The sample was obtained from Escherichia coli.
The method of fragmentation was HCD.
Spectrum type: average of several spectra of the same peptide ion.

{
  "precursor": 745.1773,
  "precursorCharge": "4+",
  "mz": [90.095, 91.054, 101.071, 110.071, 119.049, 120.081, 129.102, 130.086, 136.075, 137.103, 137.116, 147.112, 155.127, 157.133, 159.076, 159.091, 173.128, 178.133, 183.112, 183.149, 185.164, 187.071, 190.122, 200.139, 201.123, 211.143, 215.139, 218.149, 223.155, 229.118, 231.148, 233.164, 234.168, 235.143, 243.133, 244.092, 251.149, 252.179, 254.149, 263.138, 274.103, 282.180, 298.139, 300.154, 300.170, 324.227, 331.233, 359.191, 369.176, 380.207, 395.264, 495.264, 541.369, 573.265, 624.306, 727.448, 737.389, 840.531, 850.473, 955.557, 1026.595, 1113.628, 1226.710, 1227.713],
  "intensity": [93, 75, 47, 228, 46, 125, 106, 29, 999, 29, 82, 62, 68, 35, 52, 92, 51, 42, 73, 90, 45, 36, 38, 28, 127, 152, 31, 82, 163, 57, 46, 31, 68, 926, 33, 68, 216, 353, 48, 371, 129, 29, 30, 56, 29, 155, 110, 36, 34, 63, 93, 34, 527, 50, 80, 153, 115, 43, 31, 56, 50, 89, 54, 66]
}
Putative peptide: PKADVAPSNLAIVGRYVLSADIWPLLAK
Estimated probability: 90%
Modifications: none | Chemical formula: C139H225N35O37 | Theoretical neutral mass: 2976.6801 Da | Bond coverage: 10 of 27 | From protein: UTP--glucose-1-phosphate uridylyltransferase (galU, P0AEP3) | Position in protein: 203-230
Labelled peaks: 147.112 is y1; 218.149 is y2; 331.233 is y3; 541.369 is y5; 727.448 is y6; 840.531 is y7; 955.557 is y8; 1026.595 is y9; 1113.628 is y10; 1226.710 is y11; 129.102 is y1-H2O; 130.086 is y1-NH3; 200.139 is y2-H2O; 201.123 is y2-NH3; 274.103 is internal SAD; 300.154 is internal ADI; 324.227 is internal PLL; 395.264 is internal PLLA; 136.075 is immonium Y; 159.091 is immonium W; 1227.713 is y11 iso1